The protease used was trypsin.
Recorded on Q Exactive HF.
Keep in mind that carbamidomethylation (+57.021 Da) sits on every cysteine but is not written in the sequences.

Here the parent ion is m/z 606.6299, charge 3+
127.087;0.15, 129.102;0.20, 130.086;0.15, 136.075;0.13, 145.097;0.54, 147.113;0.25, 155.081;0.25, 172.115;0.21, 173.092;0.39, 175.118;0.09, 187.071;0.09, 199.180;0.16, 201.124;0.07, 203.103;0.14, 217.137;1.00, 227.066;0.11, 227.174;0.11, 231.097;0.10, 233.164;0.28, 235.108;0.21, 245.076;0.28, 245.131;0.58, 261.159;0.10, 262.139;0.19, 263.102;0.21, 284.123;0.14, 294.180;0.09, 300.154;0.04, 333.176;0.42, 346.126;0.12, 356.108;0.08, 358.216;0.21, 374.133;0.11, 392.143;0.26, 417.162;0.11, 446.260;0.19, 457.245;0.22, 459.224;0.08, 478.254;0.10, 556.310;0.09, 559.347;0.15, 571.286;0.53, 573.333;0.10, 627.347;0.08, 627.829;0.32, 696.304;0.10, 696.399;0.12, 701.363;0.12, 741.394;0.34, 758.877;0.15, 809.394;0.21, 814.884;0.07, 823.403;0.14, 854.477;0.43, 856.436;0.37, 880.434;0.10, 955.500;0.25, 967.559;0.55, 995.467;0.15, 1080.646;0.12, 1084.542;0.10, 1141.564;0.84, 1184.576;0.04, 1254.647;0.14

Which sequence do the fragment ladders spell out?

The precursor ion at m/z 606.6299 carries charge 3+, so its neutral mass is 1816.868 Da.

y ladder as read from the C-terminus, with water plus a proton (19.018) as the base:
y1 147.113: +128.095 = K
y2 262.139: +115.026 = D
y3 333.176: +71.037 = A
y4 446.260: +113.084 = L/I
y5 559.347: +113.087 = L/I
y6 696.399: +137.052 = H
y7 856.436: +160.037 = C(+57.02)
y8 955.500: +99.064 = V
y9 1084.542: +129.042 = E
y10 1141.564: +57.022 = G
y11 1254.647: +113.083 = L/I
End of the y ladder to MH+: 563.23 = unidentified residues

Starting from a proton (1.007), the b series reads from the N-terminus:
b2 173.092: +172.085 = a gap that fits A + T (order open)
b4 417.162: +244.070 = a gap that fits D + E, or M(+15.99) + P (order open)

Between the cleavages of b 417.162 and y 1254.647, by the precursor mass: 147.07 = F

So far the sequence reads [172.085 Da][244.070 Da]FLGEVCHLLADK, with masses in place of the unread parts. L = Leu or Ile.

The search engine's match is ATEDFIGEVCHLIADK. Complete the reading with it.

Gap 172.085 -> AT (172.085)
Gap 244.070 -> ED (244.070)
Calculated mass 1816.867 Da; observed 1816.868 Da.

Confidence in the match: 99%
Peak assignments:
129.102 → y1-H2O
130.086 → y1-NH3
145.097 → a2
147.113 → y1
155.081 → b2-H2O
173.092 → b2
187.071 → int GE
199.180 → int LI-CO
203.103 → int TE-CO
227.066 → int ED-H2O
227.174 → int LI
231.097 → int TE
233.164 → int FI-CO
235.108 → int DF-CO
245.076 → int ED
261.159 → int FI
262.139 → y2
263.102 → int DF
284.123 → b3-H2O
300.154 → int IGE
333.176 → y3
346.126 → int TED
374.133 → int EDF-H2O
392.143 → int EDF
417.162 → b4
446.260 → y4
478.254 → y8++
559.347 → y5
571.286 → y10++
627.829 → y11++
696.399 → y6
701.363 → y12++
758.877 → y13++
814.884 → y14-NH3++
823.403 → y14++
856.436 → y7
955.500 → y8
1084.542 → y9
1141.564 → y10
1254.647 → y11
Probable co-eluting peptide: MLLLNAVYFK/2 at m/z 606.35, with b2 245.131, y2 294.180, b3 358.216, y3 457.245, y4 556.310, y5 627.347, y6 741.394, y7 854.477, y8 967.559, y9 1080.646